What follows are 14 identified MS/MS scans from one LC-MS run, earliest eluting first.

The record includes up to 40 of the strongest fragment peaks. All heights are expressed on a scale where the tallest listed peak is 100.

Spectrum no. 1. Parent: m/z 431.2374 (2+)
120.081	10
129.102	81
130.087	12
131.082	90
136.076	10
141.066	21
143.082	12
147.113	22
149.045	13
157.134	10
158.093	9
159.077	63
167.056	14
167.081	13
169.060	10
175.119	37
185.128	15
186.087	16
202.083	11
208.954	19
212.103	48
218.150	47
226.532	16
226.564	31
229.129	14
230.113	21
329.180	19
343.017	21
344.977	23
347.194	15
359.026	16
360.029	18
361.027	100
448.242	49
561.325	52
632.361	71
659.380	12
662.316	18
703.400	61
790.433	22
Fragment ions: 129.10 (y1-H2O) | 130.09 (y1-NH3) | 131.08 (a2) | 141.07 (b2-H2O) | 143.08 (internal-AA) | 147.11 (y1) | 157.13 (internal-AL-CO) | 159.08 (b2) | 185.13 (internal-AL) | 212.10 (b3-H2O) | 218.15 (y2) | 230.11 (b3) | 329.18 (y3-H2O) | 347.19 (y3) | 448.24 (y4) | 561.33 (y5) | 632.36 (y6) | 703.40 (y7) | 790.43 (y8)
Plausible peptides: {"ASAALTEAK": "secure, 99%"}
PTMs: none
Protein match: Dipeptidyl peptidase 3 (FOMPIDRAFT_1021141, S8ELQ5)

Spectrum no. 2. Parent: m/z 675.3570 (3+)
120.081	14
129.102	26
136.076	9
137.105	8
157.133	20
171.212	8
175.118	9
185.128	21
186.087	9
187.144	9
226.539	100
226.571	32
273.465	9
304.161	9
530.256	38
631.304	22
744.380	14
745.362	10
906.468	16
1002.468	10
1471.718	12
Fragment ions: 157.13 (a2) | 175.12 (y1) | 185.13 (b2) | 304.16 (y2) | 530.26 (y4) | 631.30 (y5) | 744.38 (y6) | 1002.47 (y8)
Plausible peptides: {"LALQKPEELEELTPEER": "probable, 90%"}
PTMs: none
Protein match: Actin cytoskeleton organization protein (FOMPIDRAFT_1031393, S8E167)

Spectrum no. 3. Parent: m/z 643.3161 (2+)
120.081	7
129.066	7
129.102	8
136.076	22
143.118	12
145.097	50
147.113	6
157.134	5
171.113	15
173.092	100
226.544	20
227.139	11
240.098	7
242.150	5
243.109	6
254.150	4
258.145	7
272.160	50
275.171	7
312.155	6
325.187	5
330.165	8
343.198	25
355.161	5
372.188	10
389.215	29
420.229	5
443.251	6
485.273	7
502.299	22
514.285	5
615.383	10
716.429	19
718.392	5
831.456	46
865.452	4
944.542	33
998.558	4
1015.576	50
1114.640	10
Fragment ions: 120.08 (Imm-F) | 129.10 (y1-H2O) | 136.08 (Imm-Y) | 147.11 (y1) | 240.10 (b2-H2O) | 420.23 (y3) | 718.39 (y6) | 865.45 (y7)
Plausible peptides: {"EQYFANIC(cam)LK": "probable, 90%"}
PTMs: carbamidomethylation on C8

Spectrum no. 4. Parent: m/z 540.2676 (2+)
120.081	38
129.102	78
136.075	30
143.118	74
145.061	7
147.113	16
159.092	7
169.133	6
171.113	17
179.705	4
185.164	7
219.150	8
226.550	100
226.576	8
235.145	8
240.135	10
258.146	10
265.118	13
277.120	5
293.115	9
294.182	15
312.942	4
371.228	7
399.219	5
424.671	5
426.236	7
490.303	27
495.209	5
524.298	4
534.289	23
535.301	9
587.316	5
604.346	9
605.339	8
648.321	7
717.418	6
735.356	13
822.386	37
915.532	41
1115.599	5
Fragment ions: 145.06 (b2) | 159.09 (Imm-W) | 240.14 (b3-H2O) | 258.15 (b3) | 648.32 (y4) | 735.36 (y5) | 822.39 (y6)
Plausible peptides: {"SGLSSWTWR": "probable, 90%"}
PTMs: none

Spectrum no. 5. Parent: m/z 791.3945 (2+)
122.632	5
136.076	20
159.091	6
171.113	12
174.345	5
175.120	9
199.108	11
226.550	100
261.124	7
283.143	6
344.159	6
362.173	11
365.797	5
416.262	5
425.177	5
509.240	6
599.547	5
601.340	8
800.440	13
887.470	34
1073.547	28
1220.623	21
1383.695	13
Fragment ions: 136.08 (Imm-Y) | 159.09 (Imm-W) | 171.11 (a2) | 175.12 (y1) | 199.11 (b2) | 261.12 (internal-PY) | 344.16 (b3-H2O) | 362.17 (b3) | 416.26 (y3) | 509.24 (b4) | 601.34 (y5) | 800.44 (y7) | 887.47 (y8) | 1073.55 (y9) | 1220.62 (y10) | 1383.70 (y11)
Plausible peptides: {"TPYFWSAQGQQLR": "secure, 99%"}
PTMs: none
Protein match: Rieske domain-containing protein (FOMPIDRAFT_1110795, S8ES04)

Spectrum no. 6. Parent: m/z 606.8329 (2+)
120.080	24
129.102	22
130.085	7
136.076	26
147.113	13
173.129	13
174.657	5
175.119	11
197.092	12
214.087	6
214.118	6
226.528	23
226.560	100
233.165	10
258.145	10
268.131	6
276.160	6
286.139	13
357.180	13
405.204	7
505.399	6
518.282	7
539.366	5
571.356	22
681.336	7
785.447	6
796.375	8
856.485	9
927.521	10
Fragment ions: 175.12 (y1) | 197.09 (b2-H2O) | 214.12 (internal-AAA) | 258.15 (a3) | 268.13 (b3-H2O) | 286.14 (b3) | 357.18 (b4) | 571.36 (y5) | 785.45 (y7) | 856.49 (y8) | 927.52 (y9)
Plausible peptides: {"(ac)-ATAAAVDPSIVR": "probable, 90%"}
PTMs: acetylation on the N-terminus
Protein match: DNA-directed RNA polymerase II subunit RPB3 (FOMPIDRAFT_1042783, S8FH34)

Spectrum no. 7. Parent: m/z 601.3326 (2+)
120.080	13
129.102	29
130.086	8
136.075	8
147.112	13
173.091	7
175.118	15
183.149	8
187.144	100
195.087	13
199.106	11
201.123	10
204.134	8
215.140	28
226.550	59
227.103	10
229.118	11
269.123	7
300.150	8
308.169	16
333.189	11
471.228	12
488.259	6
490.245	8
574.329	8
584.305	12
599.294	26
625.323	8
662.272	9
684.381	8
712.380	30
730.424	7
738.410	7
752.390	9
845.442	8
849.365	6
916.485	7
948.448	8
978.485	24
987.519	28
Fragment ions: 129.10 (y1-H2O) | 130.09 (y1-NH3) | 147.11 (y1) | 187.14 (a2) | 215.14 (b2) | 333.19 (y2) | 574.33 (y5) | 730.42 (y7) | 845.44 (y8) | 916.49 (y9) | 987.52 (y10)
Plausible peptides: {"TIAADGVGALWK": "secure, 99%"}
PTMs: none
Probably mixed in: GHIYQLLPESSNFIGK (3+, m/z 601.65): 195.09 (b2) | 204.13 (y2) | 308.17 (b3) | 599.29 (b5) | 752.39 (y7) | 978.49 (y9)

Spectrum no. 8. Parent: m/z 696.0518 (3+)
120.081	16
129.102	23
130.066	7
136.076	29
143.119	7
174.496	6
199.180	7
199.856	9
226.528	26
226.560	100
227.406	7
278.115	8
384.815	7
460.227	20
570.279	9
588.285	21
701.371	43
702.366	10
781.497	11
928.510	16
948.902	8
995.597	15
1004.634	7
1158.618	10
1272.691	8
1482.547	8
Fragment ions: 136.08 (Imm-Y) | 460.23 (y4) | 588.29 (y5) | 701.37 (y6) | 781.50 (b8) | 928.51 (y8) | 995.60 (b10) | 1272.69 (b12)
Plausible peptides: {"KIAVAQGLVDYNILQNNGR": "probable, 90%"}
PTMs: none

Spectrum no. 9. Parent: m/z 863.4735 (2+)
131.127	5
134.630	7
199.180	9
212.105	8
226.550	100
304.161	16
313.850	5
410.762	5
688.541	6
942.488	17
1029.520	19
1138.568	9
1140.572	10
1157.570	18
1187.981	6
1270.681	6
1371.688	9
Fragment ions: 199.18 (a2) | 304.16 (y2) | 942.49 (y8) | 1029.52 (y9) | 1140.57 (y10-NH3) | 1157.57 (y10) | 1270.68 (y11) | 1371.69 (y12)
Plausible peptides: {"LIQTLQSPEIAIDER": "probable, 90%"}
PTMs: none
Protein match: Xylanolytic transcriptional activator regulatory domain-containing protein (FOMPIDRAFT_63796, S8DK21)

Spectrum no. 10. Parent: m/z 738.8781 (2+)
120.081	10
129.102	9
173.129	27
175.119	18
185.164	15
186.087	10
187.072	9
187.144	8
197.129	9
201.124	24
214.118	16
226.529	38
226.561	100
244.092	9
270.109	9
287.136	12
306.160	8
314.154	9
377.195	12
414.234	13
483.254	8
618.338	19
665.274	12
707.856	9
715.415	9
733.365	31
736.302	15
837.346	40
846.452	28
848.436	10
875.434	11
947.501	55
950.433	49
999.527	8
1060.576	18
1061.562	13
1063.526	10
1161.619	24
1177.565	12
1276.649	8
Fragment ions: 173.13 (a2) | 175.12 (y1) | 201.12 (b2) | 414.23 (b4) | 665.27 (y6) | 736.30 (y7) | 837.35 (y8) | 950.43 (y9) | 1063.53 (y10) | 1177.57 (y11) | 1276.65 (y12)
Plausible peptides: {"SIVNILTAGEC(cam)SGR": "secure, 99%"}
PTMs: carbamidomethylation on C11
Probably mixed in: AGGETLTLDQLAMR (2+, m/z 738.38): 186.09 (b3) | 306.16 (y2) | 377.20 (y3) | 618.34 (y5) | 733.37 (y6) | 846.45 (y7) | 947.50 (y8) | 1060.58 (y9)

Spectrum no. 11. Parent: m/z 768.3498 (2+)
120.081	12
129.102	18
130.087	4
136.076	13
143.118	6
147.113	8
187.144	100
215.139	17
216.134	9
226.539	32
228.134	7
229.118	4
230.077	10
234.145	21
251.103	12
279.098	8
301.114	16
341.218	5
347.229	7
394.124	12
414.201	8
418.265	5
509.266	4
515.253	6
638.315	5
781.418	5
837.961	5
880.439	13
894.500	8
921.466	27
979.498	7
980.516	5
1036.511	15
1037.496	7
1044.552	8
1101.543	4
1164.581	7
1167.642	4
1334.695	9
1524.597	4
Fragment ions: 120.08 (Imm-F) | 129.10 (y1-H2O) | 130.09 (y1-NH3) | 136.08 (Imm-Y) | 147.11 (y1) | 216.13 (y2-H2O) | 234.15 (y2) | 251.10 (a2) | 279.10 (b2) | 394.12 (b3) | 509.27 (y5) | 638.32 (y6) | 880.44 (y8)
Plausible peptides: {"DYDYVLEEAGFSK": "secure, 99%"}
PTMs: none
Protein match: Glycerol-3-phosphate dehydrogenase (FOMPIDRAFT_1021588, S8EMD3)
Probably mixed in: TLDNALLNLGLKDPYNEAISK (3+, m/z 768.08): 215.14 (b2) | 347.23 (y3) | 418.27 (y4) | 921.47 (y8) | 1334.70 (y12)

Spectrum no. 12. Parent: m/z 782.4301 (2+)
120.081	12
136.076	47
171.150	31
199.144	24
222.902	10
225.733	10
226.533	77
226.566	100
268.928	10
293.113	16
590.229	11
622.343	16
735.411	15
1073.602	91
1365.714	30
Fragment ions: 120.08 (Imm-F) | 136.08 (Imm-Y) | 171.15 (a2) | 199.14 (b2) | 293.11 (internal-YE) | 735.41 (y6) | 1073.60 (y9) | 1365.71 (y11)
Plausible peptides: {"VVYEPLQLTQAFR": "probable, 90%"}
PTMs: none

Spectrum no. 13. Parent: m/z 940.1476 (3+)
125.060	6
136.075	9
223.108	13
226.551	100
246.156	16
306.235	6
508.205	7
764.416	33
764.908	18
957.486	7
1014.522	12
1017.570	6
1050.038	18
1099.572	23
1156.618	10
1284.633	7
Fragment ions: 136.08 (Imm-Y) | 223.11 (a2) | 246.16 (y2) | 508.21 (b4) | 764.42 (y14^2) | 1014.52 (y19^2) | 1050.04 (y20^2) | 1099.57 (y21^2)
Plausible peptides: {"SYEQIVANSALDPSRDSLADIVLDAR": "probable, 90%"}
PTMs: none

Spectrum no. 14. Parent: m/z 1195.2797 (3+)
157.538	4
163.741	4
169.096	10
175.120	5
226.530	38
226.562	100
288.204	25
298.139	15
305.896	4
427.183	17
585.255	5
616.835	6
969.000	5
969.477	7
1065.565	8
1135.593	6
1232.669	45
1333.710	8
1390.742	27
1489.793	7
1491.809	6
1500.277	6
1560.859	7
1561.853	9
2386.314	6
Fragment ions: 169.10 (internal-AP) | 175.12 (y1) | 288.20 (y2) | 298.14 (internal-PAE) | 427.18 (internal-PAEE) | 585.26 (b6) | 616.84 (y11^2) | 1135.59 (y10) | 1232.67 (y11) | 1333.71 (y12) | 1390.74 (y13) | 1489.79 (y14) | 1491.81 (y29-NH3^2) | 1500.28 (y29^2) | 1560.86 (y15) | 1561.85 (y15+i)
Plausible peptides: {"SAPAEESFTSLAVHPDGTLLAVGTPASTVQVFDIR": "probable, 90%"}
PTMs: none
Protein match: Pre-mRNA-processing factor 19 (FOMPIDRAFT_1157582, S8EJI4)

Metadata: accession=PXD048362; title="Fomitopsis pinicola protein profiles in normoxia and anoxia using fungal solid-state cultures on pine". The material is from Fomitopsis pinicola. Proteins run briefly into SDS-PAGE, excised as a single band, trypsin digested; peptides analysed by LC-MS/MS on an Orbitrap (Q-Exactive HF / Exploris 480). Proteins were subjected to digestion with trypsin. The mass spectrometer used for acquisition was Orbitrap Exploris 480.